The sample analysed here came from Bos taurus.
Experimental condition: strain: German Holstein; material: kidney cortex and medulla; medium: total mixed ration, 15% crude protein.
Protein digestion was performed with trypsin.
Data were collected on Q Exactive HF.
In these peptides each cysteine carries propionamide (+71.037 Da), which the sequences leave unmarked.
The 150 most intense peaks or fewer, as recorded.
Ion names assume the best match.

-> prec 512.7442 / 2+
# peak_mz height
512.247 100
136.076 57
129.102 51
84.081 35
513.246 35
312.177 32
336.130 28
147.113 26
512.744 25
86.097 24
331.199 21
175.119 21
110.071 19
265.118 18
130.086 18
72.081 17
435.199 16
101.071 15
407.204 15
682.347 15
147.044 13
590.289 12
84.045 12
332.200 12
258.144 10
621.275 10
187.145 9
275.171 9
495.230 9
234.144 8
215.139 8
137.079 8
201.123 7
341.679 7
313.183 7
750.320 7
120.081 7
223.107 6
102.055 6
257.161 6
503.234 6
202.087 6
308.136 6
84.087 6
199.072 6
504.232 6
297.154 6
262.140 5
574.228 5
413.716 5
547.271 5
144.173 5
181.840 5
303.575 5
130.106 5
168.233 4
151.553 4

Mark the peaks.
129.102: y1-18; 84.081: immonium K-17; 336.130: b3; 147.113: y1; 512.744: p^2; 110.071: immonium H; 130.086: y1-17; 72.081: immonium V; 435.199: b4; 101.071: immonium Q; 407.204: a4; 590.289: y4; 84.045: a1; 258.144: y2-17; 621.275: b5; 275.171: y2; 750.320: b6; 102.055: immonium E; 257.161: y2-18; 308.136: a3; 199.072: b2; 413.716: y6^2; 130.106: y1-18 isotope

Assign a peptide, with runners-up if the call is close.
#1 (pyro)-QSHVWEQK, near certain, 99%

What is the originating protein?
protein-serine/threonine phosphatase (SSH3, A0AAA9TQ78), residues 616 to 623.